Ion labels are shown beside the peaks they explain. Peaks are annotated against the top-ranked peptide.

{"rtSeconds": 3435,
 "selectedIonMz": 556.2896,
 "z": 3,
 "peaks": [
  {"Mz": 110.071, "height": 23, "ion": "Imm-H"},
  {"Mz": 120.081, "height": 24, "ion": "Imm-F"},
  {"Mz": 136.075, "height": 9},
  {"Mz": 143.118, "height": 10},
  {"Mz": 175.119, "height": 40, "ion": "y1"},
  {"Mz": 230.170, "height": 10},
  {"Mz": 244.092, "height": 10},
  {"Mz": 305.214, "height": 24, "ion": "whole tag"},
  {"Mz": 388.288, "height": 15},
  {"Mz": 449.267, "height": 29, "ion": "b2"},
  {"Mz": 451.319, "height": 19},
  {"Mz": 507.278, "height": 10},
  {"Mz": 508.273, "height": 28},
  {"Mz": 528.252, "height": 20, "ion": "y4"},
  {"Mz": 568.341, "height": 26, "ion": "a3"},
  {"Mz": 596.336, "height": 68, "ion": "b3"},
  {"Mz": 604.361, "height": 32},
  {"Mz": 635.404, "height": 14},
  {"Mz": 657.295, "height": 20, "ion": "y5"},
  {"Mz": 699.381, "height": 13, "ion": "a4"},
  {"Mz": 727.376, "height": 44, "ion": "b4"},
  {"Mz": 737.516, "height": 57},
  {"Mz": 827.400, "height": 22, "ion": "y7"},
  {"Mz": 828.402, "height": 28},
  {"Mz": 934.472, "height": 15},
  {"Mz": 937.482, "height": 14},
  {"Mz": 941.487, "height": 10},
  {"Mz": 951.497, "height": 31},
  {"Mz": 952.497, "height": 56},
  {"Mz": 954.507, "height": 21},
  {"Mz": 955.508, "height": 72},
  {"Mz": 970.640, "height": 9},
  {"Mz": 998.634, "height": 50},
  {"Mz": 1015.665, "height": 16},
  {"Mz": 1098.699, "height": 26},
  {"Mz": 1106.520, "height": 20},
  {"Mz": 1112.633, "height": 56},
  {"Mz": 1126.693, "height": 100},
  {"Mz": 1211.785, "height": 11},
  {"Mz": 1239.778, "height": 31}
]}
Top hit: [+304.2071]-GSFMLGLETHDR
Certainty: confident
Modified residues: a TMTpro tag on the N-terminus
Elemental formula: C66[13C]7H116N18[15N]2O22S
Calculated monoisotopic mass: 1665.8469 Da
Backbone bonds with an ion: 7 of 11
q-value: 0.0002

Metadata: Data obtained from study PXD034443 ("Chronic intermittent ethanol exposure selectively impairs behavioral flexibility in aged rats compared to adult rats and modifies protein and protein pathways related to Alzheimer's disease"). The sample material stems from Rattus norvegicus. The sample: material: hippocampus; time: aged (70 weeks old at start); tmt mix: ethanol gavage and water gavage rats; fraction: 17. Proteolysis: trypsin. The mass spectrometer was Q Exactive HF.